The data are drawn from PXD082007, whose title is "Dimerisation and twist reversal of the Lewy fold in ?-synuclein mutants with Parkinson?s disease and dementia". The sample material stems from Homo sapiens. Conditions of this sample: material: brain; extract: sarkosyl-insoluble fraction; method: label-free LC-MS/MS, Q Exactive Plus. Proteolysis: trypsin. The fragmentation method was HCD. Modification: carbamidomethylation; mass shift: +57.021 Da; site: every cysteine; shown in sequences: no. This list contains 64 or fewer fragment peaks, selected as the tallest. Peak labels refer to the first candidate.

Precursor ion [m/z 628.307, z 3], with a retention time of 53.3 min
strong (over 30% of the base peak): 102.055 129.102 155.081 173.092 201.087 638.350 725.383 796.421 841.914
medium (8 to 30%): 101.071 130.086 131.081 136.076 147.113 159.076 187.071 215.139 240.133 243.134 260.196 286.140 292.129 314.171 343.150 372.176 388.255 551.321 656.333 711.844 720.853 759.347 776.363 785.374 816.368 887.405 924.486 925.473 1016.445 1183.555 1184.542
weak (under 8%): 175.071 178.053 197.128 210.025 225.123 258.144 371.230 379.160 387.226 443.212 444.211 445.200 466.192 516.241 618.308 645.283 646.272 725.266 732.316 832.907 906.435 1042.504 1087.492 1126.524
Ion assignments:
101.07  imm. Q
102.06  imm. E
129.10  y1-H2O
130.09  y1-NH3
131.08  int(AS-CO)
136.08  imm. Y
147.11  y1
159.08  int(AS)
173.09  a2
175.07  int(SS)
201.09  b2
215.14  int(EI-CO)
225.12  int(EI-H2O)
240.13  int(EK-H2O)
243.13  int(EI)
258.14  int(EK)
260.20  y2
292.13  int(YQ)
314.17  b3
371.23  y3-NH3
372.18  int(EIE)
379.16  int(SYQ)
388.26  y3
443.21  b4
444.21  int(EEKG)
466.19  int(SSYQ)
551.32  y4
638.35  y5
656.33  y13++
711.84  y14-H2O++
720.85  y14++
725.38  y6
776.36  y15-H2O++
785.37  y15++
796.42  y7
832.91  y16-H2O++
841.91  y16++
906.44  y17++
924.49  y9
1016.45  b10
1087.49  b11
1126.52  y11
1183.56  y12
ID: AEIEEKGSDGAASSYQLK
ID confidence: 0.99
Other possibilities: none
Mods: none
Calculated mass: 1881.8956 Da